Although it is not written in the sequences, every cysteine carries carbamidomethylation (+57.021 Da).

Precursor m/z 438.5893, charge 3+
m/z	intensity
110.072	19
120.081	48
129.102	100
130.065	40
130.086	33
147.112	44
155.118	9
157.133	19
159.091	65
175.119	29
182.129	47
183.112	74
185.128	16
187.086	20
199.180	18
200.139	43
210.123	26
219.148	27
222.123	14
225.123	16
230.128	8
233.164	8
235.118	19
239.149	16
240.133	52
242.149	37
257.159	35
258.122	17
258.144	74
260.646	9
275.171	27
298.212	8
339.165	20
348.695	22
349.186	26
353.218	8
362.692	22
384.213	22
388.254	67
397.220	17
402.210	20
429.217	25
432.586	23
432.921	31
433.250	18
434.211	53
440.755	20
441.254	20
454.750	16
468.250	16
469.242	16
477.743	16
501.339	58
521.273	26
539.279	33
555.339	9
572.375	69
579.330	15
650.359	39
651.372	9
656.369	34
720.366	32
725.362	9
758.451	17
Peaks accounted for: 129.102 y1-H2O+ | 130.086 y1-NH3+ | 147.112 y1+ | 159.091 imm(W) | 200.139 a2+ | 210.123 b2-H2O+ | 257.159 y2-H2O+ | 258.144 y2-NH3+ | 275.171 y2+ | 298.212 internal ALL | 339.165 b3-H2O+ | 362.692 b6-H2O++ | 388.254 y3+ | 432.586 precursor-H2O+++ | 432.921 precursor-H2O+++ iso1 | 454.750 b8-H2O++ | 501.339 y4+ | 539.279 b5-NH3+ | 572.375 y5+ | 725.362 b6-NH3+ | 758.451 y6+
Putative IDs:
1. QVEKAWALLQK (confidence 99%)
Mods: none
Theoretical neutral mass: 1312.7503 Da
Share of listed intensity explained: 44%
Cleavages seen: 6 of 10
Protein match: Bifunctional coenzyme A synthase (COASY, Q13057)
Protein positions: 544-554
Precursor neutral mass: 1312.746 Da

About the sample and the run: Sample species: Homo sapiens. The peptides come from proteins digested with trypsin. These are HCD spectra.